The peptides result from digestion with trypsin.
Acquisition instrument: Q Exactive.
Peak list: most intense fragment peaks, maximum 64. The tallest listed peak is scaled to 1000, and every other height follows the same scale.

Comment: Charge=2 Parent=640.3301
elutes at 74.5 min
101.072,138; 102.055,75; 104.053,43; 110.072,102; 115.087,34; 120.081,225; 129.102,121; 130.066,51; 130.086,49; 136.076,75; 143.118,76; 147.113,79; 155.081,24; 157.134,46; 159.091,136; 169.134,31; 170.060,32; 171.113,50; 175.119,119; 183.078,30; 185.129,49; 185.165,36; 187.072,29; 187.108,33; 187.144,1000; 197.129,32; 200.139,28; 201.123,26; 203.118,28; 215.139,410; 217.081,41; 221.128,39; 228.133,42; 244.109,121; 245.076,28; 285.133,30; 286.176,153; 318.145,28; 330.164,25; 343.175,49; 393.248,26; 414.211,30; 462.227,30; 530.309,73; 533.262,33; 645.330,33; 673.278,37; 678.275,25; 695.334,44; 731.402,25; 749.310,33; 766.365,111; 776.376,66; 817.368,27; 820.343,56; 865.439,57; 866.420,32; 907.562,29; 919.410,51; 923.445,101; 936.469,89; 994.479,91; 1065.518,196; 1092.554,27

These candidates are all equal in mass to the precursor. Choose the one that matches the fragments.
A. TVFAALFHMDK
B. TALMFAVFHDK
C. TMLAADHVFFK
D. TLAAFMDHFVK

Candidate D: TLAAFMDHFVK.

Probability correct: 0.99
Assigned peaks:
* 104.053 = M immonium
* 110.072 = H immonium
* 120.081 = F immonium
* 129.102 = y1-H2O
* 130.086 = y1-NH3
* 147.113 = y1
* 157.134 = int. LA-CO
* 185.129 = int. LA
* 187.144 = a2
* 197.129 = b2-H2O
* 215.139 = b2
* 285.133 = int. HF
* 286.176 = b3
* 393.248 = y3
* 462.227 = y7 2+
* 530.309 = y4
* 533.262 = y9 2+
* 645.330 = y5
* 776.376 = y6
* 923.445 = y7
* 994.479 = y8
* 1065.518 = y9